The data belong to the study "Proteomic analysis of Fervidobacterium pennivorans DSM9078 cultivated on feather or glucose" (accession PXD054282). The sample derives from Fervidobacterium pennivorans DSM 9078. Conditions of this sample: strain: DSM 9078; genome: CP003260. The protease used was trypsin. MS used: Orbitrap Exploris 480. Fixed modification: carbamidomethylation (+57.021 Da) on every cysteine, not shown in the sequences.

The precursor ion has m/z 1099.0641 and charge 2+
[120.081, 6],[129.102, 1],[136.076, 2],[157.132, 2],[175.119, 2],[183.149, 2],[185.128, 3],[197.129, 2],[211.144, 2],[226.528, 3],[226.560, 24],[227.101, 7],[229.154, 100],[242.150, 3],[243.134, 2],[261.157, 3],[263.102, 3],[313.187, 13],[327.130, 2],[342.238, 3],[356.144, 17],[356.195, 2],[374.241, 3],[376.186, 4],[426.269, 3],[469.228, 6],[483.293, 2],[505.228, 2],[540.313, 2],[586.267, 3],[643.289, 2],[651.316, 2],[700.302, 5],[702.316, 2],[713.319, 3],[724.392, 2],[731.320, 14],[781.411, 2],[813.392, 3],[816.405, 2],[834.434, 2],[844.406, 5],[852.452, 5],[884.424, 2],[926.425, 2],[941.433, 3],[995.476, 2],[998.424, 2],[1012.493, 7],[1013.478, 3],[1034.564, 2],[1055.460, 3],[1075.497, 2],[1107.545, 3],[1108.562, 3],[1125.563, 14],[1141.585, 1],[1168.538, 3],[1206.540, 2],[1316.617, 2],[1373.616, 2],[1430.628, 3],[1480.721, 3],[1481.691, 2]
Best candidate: AIQIGGPSGACLPEELFDLPL (confidence 0.99)
Modifications: only the fixed ones
Cleavages seen: 13 of 20
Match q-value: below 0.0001
From protein: NADH:ubiquinone oxidoreductase, NADH-binding (51 kD) subunit (Ferpe_0861, H9UBT2)
Location: 430-450
Organism: Fervidobacterium pennivorans
Measured neutral mass: 2196.114 Da
Cleavage: one end was not made by the enzyme
Residues whose order the peaks leave open: A1-I2, P7-S8, P13-E15, L16-D18, P20-L21
Fragment assignments:
ion	m/z
Imm-F	120.08
a2	157.13
b2	185.13
y2-H2O	211.14
internal PE	227.10
y2	229.15
internal IQ	242.15
internal EL	243.13
internal LF	261.16
internal FD	263.10
b3	313.19
y3	342.24
internal PEE	356.14
internal QIGG	356.20
internal LFD	376.19
b4	426.27
internal LPEE	469.23
b5	483.29
internal ELFD	505.23
b6	540.31
internal PSGACL	586.27
b8	724.39
internal PEELFD	731.32
b9	781.41
b10-H2O	834.43
b10	852.45
b11-NH3	995.48
b11	1012.49
b12-H2O	1107.55
b12-NH3	1108.56
b12	1125.56
b15	1480.72